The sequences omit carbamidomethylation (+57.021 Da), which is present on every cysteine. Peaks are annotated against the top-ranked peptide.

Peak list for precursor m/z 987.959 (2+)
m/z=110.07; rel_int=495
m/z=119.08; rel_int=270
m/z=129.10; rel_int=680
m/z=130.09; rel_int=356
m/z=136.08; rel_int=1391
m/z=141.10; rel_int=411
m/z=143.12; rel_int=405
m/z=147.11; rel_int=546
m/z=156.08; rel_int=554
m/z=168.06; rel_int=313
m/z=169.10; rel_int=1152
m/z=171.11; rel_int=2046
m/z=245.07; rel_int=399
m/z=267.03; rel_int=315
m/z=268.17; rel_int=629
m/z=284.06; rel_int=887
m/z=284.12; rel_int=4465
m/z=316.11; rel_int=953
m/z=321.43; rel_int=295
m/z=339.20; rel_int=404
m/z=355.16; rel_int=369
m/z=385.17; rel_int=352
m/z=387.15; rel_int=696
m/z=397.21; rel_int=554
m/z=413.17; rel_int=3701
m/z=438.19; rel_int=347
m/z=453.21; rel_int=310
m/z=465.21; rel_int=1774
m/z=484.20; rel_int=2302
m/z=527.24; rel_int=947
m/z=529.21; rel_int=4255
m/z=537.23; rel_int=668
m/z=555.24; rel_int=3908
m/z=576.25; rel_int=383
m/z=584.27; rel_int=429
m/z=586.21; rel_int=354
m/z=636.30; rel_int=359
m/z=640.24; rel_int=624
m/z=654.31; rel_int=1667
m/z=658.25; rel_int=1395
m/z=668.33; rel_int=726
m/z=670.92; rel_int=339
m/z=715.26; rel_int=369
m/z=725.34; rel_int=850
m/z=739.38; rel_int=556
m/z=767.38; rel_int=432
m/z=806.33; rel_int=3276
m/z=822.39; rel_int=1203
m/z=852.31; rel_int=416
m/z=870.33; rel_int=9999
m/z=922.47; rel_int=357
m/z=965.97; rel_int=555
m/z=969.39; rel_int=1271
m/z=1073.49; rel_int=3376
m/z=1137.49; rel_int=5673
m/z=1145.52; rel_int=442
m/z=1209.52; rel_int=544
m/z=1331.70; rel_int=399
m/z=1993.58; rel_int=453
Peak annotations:
immonium H: 110.07
a2: 143.12
y1: 156.08
b2: 171.11
internal PAV: 268.17
internal PAD: 284.12
internal ADE: 316.11
internal APAV: 339.20
internal ADEA: 387.15
internal LPAD: 397.21
internal PADE: 413.17
y4-CH4SO: 465.21
internal PADEA: 484.20
y4: 529.21
internal PADEAA: 555.24
y5-H2O: 640.24
y5: 658.25
internal PDEPM(+15.99)E: 715.26
b8: 767.38
y7-CH4SO: 806.33
y7-H2O: 852.31
y7: 870.33
y8: 969.39
y10-CH4SO: 1073.49
y10: 1137.49
Match: VALPADEAAPAVPDEPM(+15.99)EH, high
Share of listed intensity explained: 73%
Bond coverage: 8 of 18
Protein match: Proteasome subunit alpha type (psma1, Q6DGX8)
Protein positions: 244-262
Neutral mass: 1973.903 Da

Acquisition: The sample comes from Danio rerio. The sample: material: larval heads. Proteolysis was carried out with trypsin. Note that the instrument was Q Exactive. Multiply charged fragments may be listed at their singly charged m/z, since the data were charge-deconvoluted.